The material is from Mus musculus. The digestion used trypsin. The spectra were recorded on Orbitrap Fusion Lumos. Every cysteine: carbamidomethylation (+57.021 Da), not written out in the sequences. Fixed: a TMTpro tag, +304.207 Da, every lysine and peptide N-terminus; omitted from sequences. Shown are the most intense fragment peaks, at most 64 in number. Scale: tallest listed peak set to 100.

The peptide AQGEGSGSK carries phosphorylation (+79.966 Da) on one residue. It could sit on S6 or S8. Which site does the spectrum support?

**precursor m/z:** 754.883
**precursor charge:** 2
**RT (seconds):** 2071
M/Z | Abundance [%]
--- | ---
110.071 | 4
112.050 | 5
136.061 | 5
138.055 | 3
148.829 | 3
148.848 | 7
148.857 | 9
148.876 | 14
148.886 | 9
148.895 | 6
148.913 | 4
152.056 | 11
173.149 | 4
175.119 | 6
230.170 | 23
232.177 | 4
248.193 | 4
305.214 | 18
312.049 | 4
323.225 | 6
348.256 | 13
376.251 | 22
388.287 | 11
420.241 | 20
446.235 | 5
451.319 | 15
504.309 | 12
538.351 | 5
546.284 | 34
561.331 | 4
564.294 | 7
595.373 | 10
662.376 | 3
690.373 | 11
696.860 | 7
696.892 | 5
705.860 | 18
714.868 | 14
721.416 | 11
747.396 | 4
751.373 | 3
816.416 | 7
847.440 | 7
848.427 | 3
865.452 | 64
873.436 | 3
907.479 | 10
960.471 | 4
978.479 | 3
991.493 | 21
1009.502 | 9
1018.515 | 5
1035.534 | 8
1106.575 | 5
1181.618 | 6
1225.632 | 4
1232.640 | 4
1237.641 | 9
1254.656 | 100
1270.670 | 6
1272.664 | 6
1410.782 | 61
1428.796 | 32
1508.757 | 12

S6 fits y2 at 538.351 and y3 at 595.373; the alternative, S8, fails to. It sits on S6: AQGEGS(+79.97)GSK.

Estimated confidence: 99%
Ions assigned: intact tag 305.214, a1 348.256, b1 376.251, y1 451.319, b2 504.309, y2 538.351, b3 561.331, y3 595.373, a4 662.376, b4 690.373, y5-H3PO4 721.416, b5 747.396, b6-H3PO4 816.416, b7-H3PO4 873.436, y7-H3PO4 907.479, b8-H3PO4 960.471, y8-H3PO4 1035.534, precursor 1508.757